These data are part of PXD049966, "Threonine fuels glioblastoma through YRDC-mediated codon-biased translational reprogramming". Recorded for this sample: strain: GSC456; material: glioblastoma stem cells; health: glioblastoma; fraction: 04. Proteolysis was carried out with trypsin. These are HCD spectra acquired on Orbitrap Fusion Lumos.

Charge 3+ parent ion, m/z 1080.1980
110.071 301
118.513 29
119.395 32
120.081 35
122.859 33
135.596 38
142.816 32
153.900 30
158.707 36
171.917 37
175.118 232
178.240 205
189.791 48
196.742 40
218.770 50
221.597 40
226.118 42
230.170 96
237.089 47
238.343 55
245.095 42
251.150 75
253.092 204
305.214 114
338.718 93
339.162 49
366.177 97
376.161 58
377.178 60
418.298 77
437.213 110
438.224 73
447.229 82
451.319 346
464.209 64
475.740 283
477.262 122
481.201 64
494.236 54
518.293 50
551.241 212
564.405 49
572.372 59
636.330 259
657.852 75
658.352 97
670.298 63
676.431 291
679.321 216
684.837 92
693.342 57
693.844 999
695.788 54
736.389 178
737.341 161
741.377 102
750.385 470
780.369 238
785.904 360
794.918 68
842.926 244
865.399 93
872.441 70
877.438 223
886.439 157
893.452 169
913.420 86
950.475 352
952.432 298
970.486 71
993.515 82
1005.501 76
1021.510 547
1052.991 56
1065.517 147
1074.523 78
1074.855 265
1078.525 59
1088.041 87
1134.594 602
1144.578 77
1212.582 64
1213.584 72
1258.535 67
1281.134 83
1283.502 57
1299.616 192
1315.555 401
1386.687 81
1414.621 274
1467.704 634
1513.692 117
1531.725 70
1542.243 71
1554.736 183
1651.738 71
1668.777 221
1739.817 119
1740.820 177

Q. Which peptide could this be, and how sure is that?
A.
1. (tmtpro)-GDSDTLGALHDLANSPASFLSQSVSSSDR	secure

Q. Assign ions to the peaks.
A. 110.071 -> immonium H, 120.081 -> immonium F, 175.118 -> y(1), 251.150 -> int(LH), 253.092 -> int(HD), 305.214 -> intact tag, 366.177 -> int(LHD), 377.178 -> y(3), 437.213 -> int(ALHD), 464.209 -> y(4), 477.262 -> b(2), 551.241 -> y(5), 636.330 -> b(10)^2+, 679.321 -> b(4), 684.837 -> b(11)-18^2+, 693.844 -> b(11)^2+, 737.341 -> y(7), 741.377 -> b(12)-18^2+, 750.385 -> b(12)^2+, 780.369 -> b(5), 785.904 -> b(13)^2+, 842.926 -> b(14)^2+, 865.399 -> y(8), 877.438 -> b(15)-18^2+, 886.439 -> b(15)^2+, 893.452 -> b(6), 950.475 -> b(7), 952.432 -> y(9), 970.486 -> b(17)^2+, 993.515 -> a(8), 1021.510 -> b(8), 1052.991 -> y(20)^2+, 1065.517 -> y(10), 1074.523 -> parent-17^3+, 1074.855 -> parent-17^3+ iso1, 1078.525 -> b(19)-18^2+, 1134.594 -> b(9), 1212.582 -> y(11), 1213.584 -> y(11) iso1, 1299.616 -> y(12), 1386.687 -> b(11), 1467.704 -> y(14), 1554.736 -> y(15), 1668.777 -> y(16), 1739.817 -> y(17), 1740.820 -> y(17) iso1

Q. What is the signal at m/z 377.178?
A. m/z 377.178 is due to y(3), that is, the last 3 residues (SDR), charge 1+.

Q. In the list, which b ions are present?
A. b2, b4, b5, b6, b7, b8, b9, b10, b11, b12, b13, b14, b15 and b17.

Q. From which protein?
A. HAUS augmin-like complex subunit 6 (HAUS6, Q7Z4H7), residues 445 to 473.

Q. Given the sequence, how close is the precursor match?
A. Against the calculated m/z of 1080.1976, the error is +0.4 ppm.